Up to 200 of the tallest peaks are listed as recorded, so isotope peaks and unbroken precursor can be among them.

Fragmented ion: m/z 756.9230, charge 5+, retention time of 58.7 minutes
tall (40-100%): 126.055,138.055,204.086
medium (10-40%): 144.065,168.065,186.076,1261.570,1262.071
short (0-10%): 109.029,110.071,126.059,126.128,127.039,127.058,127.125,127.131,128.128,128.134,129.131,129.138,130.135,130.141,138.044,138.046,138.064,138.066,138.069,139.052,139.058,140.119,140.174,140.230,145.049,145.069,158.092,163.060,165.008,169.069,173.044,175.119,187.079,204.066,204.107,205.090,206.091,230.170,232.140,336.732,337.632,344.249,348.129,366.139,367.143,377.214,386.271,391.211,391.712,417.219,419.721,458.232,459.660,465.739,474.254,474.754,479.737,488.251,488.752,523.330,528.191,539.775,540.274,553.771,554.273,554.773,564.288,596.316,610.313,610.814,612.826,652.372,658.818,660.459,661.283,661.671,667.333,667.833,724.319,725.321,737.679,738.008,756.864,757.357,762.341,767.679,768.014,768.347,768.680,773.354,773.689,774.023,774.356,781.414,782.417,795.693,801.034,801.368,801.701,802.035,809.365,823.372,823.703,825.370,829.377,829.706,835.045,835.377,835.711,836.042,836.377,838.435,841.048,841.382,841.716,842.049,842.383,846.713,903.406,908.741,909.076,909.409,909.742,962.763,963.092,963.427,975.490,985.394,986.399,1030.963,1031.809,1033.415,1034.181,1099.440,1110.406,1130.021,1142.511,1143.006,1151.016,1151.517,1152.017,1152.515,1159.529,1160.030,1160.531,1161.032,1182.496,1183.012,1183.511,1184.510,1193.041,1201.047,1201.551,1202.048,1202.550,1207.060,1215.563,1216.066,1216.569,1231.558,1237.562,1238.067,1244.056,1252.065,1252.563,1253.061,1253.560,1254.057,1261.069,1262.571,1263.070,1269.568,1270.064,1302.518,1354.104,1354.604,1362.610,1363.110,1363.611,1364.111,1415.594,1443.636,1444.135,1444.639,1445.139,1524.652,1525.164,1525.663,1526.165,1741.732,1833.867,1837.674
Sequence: [+229.1629]-RHEEGHMLN[+1460.5288]C[+57.0215]TC[+57.0215]FGQGR isolated at M+2, 90%
Calculated monoisotopic mass: 3777.5754 Da | Intensity explained: 67% | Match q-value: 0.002 | From protein: Fibronectin (Fn1, P11276) | Measured neutral mass: 3779.579 Da (M+2 peak) | Residues the ladder does not order: H2-E4, G5-H6, T11-F13, G14-G16
Annotated peaks:
mz,ion
126.128,reporter
127.125,reporter
127.131,reporter
128.128,reporter
128.134,reporter
129.131,reporter
129.138,reporter
130.135,reporter
130.141,reporter
138.055,HexNAc fragment oxonium
144.065,HexNAc fragment oxonium
145.069,HexNAc fragment oxonium iso1
168.065,HexNAc-2H2O oxonium
169.069,HexNAc-2H2O oxonium iso1
175.119,y1
186.076,HexNAc-H2O oxonium
187.079,HexNAc-H2O oxonium iso1
204.086,HexNAc oxonium
205.090,HexNAc oxonium iso1
206.091,HexNAc oxonium iso2
230.170,intact tag
366.139,HexHexNAc oxonium
367.143,HexHexNAc oxonium iso1
386.271,b1
417.219,y4
488.251,b6(2+)
488.752,b6(2+) iso1
553.771,b7(2+)
554.273,b7(2+) iso1
554.773,b7(2+) iso2
610.313,b8(2+)
610.814,b8(2+) iso1
773.354,Y0(3+)
773.689,Y0(3+) iso1
774.023,Y0(3+) iso2
774.356,Y0(3+) iso3
781.414,b4
782.417,b4 iso1
825.370,y7
841.048,Y1(3+)
841.382,Y1(3+) iso1
841.716,Y1(3+) iso2
842.049,Y1(3+) iso3
985.394,y8
986.399,y8 iso1
1159.529,Y0(2+)
1160.030,Y0(2+) iso1
1160.531,Y0(2+) iso2
1161.032,Y0(2+) iso3
1261.069,Y1(2+)
1261.570,Y1(2+) iso1
1262.071,Y1(2+) iso2
1262.571,Y1(2+) iso3

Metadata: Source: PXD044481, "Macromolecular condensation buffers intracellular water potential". The sample was sourced from Mus musculus. Sample conditions: material: primary lung fibroblasts; tmt channels: control, hypoosmotic, hyperosmotic, low temperature, high temperature (duplicates) mixed in one run. Digestion was done with trypsin. Setup: Q Exactive, HCD.